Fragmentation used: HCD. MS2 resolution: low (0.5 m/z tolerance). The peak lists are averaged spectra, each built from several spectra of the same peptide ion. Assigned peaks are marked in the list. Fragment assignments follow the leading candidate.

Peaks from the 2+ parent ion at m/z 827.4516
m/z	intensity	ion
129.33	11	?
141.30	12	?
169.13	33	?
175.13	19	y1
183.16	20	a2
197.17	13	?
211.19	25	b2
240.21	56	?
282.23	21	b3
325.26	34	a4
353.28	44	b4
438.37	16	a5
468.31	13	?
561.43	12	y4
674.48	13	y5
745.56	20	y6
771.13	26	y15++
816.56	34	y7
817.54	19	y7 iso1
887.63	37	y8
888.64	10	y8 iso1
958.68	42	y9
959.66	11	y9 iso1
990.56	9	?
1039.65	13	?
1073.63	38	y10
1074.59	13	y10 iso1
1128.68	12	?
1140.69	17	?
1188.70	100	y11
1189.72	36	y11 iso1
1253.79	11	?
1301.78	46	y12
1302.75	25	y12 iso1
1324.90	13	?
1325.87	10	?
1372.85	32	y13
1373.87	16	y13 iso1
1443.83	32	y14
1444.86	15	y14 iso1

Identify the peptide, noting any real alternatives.
1. LPAAIDDAAAALSWLR | 99%

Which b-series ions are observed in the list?
b2, b3 and b4.

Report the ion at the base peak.
The ion y11 accounts for m/z 1188.70: the last 11 residues (DDAAAALSWLR), charge 1+.